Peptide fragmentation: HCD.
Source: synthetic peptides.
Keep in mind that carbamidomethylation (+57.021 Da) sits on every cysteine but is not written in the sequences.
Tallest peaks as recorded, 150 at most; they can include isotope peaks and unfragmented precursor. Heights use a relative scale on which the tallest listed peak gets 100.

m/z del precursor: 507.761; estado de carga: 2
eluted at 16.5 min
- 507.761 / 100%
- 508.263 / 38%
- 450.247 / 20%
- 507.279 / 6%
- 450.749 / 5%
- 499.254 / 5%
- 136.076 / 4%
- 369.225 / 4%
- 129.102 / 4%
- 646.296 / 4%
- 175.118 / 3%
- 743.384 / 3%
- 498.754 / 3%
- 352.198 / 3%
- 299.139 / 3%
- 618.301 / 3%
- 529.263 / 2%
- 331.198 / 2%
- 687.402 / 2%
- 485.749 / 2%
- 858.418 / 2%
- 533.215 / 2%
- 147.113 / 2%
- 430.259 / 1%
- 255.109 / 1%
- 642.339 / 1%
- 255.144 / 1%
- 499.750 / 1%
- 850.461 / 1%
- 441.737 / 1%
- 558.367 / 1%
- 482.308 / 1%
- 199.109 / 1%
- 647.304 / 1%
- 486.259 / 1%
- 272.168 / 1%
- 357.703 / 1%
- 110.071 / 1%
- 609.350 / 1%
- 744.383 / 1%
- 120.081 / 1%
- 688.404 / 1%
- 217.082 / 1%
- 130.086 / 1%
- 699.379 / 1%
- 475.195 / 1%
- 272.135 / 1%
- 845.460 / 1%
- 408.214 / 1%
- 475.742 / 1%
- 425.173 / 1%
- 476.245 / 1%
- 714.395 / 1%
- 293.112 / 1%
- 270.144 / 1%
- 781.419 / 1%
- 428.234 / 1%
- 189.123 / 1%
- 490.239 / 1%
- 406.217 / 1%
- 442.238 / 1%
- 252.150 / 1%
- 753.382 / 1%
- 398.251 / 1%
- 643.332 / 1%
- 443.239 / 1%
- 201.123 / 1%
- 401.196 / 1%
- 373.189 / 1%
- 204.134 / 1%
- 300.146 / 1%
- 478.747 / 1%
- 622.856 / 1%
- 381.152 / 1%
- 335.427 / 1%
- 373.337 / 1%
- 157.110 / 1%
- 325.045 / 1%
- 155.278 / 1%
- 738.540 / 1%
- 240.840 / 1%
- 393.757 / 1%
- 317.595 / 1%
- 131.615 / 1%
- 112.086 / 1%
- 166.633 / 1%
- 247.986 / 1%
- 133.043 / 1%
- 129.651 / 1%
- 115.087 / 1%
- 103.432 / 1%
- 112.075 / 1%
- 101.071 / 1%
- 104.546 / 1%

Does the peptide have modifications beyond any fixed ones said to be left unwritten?
Nope.

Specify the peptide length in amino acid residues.
Residues: 8.

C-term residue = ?
It is arginine (R).

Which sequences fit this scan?
DRTCIPPR
Match confidence: very strong, 99%

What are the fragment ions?
imm. R-NH3 = 112.086 | imm. C(cam) = 133.043 | y1-H2O = 157.110 | y1 = 175.118 | b2-NH3 = 255.109 | y2-NH3 = 255.144 | b2 = 272.135 | y2 = 272.168 | y3-NH3 = 352.198 | y3 = 369.225 | b3 = 373.189 | y7-NH3(2+) = 441.737 | y7-NH3(2+) isotope = 442.238 | y7(2+) = 450.247 | y7(2+) isotope = 450.749 | y4 = 482.308 | prec-H2O(2+) = 498.754 | prec-NH3(2+) = 499.254 | prec(2+) = 507.761 | prec(2+) isotope = 508.263 | b4 = 533.215 | a5 = 618.301 | y5 = 642.339 | b5 = 646.296 | b5 isotope = 647.304 | y6 = 743.384 | y6 isotope = 744.383

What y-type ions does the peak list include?
y1, y2, y3, y4, y5, y6 and y7.

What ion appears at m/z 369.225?
Assignment for m/z 369.225: y3, i.e. the last 3 residues (PPR), charge 1+.